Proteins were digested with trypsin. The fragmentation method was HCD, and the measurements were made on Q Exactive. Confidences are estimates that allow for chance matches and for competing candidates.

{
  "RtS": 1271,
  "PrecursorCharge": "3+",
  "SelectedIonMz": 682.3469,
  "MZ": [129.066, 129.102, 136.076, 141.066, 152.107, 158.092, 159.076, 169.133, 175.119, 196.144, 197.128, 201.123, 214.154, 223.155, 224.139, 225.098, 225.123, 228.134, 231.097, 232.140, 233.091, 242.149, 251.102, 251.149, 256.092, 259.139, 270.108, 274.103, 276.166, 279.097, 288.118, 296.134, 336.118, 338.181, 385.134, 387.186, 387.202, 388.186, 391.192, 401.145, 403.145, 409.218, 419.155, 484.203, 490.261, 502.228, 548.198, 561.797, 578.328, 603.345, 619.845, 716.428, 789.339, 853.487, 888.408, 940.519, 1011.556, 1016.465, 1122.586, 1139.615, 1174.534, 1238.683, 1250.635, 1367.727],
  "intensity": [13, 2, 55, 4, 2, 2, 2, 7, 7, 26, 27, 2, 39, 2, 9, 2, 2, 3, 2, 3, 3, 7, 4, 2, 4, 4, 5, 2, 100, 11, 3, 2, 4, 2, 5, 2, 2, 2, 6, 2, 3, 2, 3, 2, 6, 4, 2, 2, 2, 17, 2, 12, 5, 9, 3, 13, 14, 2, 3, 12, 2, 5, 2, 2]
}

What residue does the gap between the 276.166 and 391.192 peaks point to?
Gap of 115.026 observed, consistent with residue mass 115.027 for aspartate (D).

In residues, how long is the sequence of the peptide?
18 residues in total.

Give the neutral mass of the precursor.
The calculation (m/z − 1.00728) × 3 returns 2044.019 Da.

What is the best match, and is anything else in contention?
QIYDGTEVQASHILVDTR
Reliability: almost certain, 99%

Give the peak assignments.
175.119 [y1] | 276.166 [y2] | 391.192 [y3] | 490.261 [y4] | 603.345 [y5] | 716.428 [y6] | 853.487 [y7] | 940.519 [y8] | 1011.556 [y9] | 1139.615 [y10] | 1238.683 [y11] | 619.845 [y11++] | 1367.727 [y12] | 242.149 [b2] | 158.092 [y1-NH3] | 259.139 [y2-NH3] | 1122.586 [y10-NH3] | 561.797 [y10-NH3++] | 224.139 [b2-H2O] | 225.123 [b2-NH3] | 387.202 [b3-H2O] | 388.186 [b3-NH3] | 502.228 [b4-H2O] | 789.339 [b7-H2O] | 888.408 [b8-H2O] | 1016.465 [b9-H2O] | 1174.534 [b11-H2O] | 214.154 [a2] | 141.066 [int(GT-H2O)] | 159.076 [int(GT)] | 223.155 [int(HI-CO)] | 225.098 [int(SH)] | 228.134 [int(VQ)] | 231.097 [int(TE)] | 251.102 [int(YD-CO)] | 251.149 [int(HI)] | 256.092 [int(DGT-H2O)] | 270.108 [int(GTE-H2O)] | 274.103 [int(DGT)] | 279.097 [int(YD)] | 288.118 [int(GTE)] | 296.134 [int(ASH)] | 336.118 [int(YDG)] | 338.181 [int(SHI)] | 387.186 [int(GTEV)] | 403.145 [int(DGTE)] | 409.218 [int(ASHI)] | 136.076 [Y immonium]

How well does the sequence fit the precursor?
The theoretical m/z is 682.3481, which gives an error of -1.8 ppm.

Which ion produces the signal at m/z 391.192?
The ion observed at m/z 391.192 is y3. It represents the last 3 residues (DTR), charge 1+.

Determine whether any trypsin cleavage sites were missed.
None were missed.